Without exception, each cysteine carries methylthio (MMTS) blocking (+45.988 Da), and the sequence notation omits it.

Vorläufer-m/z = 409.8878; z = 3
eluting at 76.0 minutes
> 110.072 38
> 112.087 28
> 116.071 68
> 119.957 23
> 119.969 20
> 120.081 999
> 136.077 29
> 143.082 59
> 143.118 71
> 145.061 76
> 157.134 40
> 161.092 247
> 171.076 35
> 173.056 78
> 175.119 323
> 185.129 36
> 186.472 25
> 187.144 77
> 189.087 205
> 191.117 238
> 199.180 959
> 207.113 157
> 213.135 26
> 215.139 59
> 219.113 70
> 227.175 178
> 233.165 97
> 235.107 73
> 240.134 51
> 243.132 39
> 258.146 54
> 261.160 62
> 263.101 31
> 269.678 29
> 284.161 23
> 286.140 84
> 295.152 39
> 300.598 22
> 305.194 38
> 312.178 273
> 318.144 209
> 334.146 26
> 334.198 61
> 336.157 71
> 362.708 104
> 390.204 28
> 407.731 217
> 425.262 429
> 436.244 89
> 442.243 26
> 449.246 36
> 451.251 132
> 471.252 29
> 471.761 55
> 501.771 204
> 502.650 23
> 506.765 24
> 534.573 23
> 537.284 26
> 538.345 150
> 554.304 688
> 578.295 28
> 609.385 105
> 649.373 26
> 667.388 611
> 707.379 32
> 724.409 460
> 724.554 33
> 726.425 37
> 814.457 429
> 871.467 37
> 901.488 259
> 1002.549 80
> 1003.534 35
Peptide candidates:
  DGLALCALIHR, probable, 90%
Modifications: only the fixed ones; Error: +12.4 ppm; Bonds covered: 8 of 10; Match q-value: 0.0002; From protein: Actinin alpha 3, isoform CRA_a (Actn3, F7FM00); Residues: 188-198; Taxon: Rattus norvegicus
What each peak is:
y1 +R 175.119
y2 +H 312.178
y3 +I 425.262
y3++ 213.135
y4 +L 538.345
y4++ 269.678
y5 +A 609.385
y5++ 305.194
y7 +LC 871.467
y8++ +A 471.761
b2 +DG 173.056
b3 +L 286.140
y2-NH3 295.152
y4-NH3++ 261.160
a2 145.061
a3 258.146
immonium H 110.072
immonium R-NH3 112.087
Apparently also in the isolation window: LITSFLELHR, 3+, precursor 410.24. Ions: b2 227.175, y4 554.304, y5 667.388, y6 814.457, y7 901.488

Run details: Sample from Rattus norvegicus. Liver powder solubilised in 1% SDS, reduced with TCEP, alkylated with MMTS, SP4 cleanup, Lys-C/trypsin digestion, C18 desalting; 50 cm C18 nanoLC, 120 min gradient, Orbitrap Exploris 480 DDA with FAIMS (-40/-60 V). The sample: strain: BXH6 recombinant inbred; material: liver; genotype: Tuft1 nonsense mutant. Proteins were digested with trypsin. Run on Orbitrap Exploris 480, fragmented with HCD.